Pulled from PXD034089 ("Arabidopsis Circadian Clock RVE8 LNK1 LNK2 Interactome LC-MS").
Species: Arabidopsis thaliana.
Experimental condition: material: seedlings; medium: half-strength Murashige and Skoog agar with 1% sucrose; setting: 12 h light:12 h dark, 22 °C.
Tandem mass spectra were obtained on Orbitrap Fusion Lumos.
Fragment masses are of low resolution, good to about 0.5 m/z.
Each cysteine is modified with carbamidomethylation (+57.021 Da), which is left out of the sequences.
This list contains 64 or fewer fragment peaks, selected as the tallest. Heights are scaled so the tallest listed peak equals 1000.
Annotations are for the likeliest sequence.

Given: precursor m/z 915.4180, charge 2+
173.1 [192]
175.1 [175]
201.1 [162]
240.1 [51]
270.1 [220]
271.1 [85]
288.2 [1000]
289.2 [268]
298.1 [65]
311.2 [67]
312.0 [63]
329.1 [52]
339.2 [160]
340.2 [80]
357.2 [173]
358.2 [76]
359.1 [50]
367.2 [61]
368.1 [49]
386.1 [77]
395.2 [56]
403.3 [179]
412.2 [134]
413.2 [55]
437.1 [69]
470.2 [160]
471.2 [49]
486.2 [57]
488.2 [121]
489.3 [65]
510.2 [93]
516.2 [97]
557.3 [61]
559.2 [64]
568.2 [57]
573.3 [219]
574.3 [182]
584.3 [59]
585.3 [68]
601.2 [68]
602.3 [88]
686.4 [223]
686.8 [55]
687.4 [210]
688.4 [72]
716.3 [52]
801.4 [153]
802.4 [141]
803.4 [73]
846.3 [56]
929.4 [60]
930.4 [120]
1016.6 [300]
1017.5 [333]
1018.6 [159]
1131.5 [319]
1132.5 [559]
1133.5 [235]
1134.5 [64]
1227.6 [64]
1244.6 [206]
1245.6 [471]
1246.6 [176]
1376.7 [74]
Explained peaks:
  173.1 a2
  175.1 y1
  201.1 b2
  270.1 b3-H3PO4 or y2-H2O
  288.2 y2
  357.2 b4-H3PO4
  368.1 b3
  386.1 y3-NH3
  403.3 y3
  437.1 b4-H2O
  488.2 b5-H3PO4
  516.2 y4
  557.3 y10-H2O^2
  568.2 b5-H2O
  573.3 y5
  601.2 b6-H3PO4
  686.4 y6
  716.3 b7-H3PO4
  801.4 y7
  929.4 y8
  1016.6 y9
  1131.5 y10
  1227.6 y11-NH3
  1244.6 y11
Suggested sequence: SLS(ph)SMLDSQDLGLDIR (prob. 0.90)
Modified residues: phosphorylation on S3 | Explained intensity: 46% | Bonds covered: 13 of 15 | Observed mass: 1828.821 Da